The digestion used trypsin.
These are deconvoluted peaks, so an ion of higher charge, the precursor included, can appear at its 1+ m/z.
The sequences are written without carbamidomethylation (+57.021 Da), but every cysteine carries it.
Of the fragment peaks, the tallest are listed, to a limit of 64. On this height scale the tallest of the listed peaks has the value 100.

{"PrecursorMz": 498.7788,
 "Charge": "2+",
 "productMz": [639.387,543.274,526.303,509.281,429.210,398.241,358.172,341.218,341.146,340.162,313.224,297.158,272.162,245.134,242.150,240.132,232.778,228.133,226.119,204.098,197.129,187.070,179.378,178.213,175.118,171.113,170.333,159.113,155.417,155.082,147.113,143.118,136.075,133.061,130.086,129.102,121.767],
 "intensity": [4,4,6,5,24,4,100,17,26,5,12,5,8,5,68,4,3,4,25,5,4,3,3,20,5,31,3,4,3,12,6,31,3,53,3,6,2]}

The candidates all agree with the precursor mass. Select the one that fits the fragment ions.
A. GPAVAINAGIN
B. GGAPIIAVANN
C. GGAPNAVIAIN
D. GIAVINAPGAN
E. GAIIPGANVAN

The answer is D, GIAVINAPGAN. A count of matched b and y ions gives 3 for A, 1 for B, 1 for C, 8 for D and 3 for E.

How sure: almost certain, 99%
Peaks accounted for: 133.061 y1 | 204.098 y2 | 358.172 y4 | 429.210 y5 | 171.113 b2 | 242.150 b3 | 341.218 b4 | 639.387 b7 | 187.070 y2-NH3 | 340.162 y4-H2O | 341.146 y4-NH3 | 143.118 a2 | 313.224 a4 | 155.082 internal-PG | 226.119 internal-APG | 228.133 internal-IN | 297.158 internal-APGA | 398.241 internal-AVIN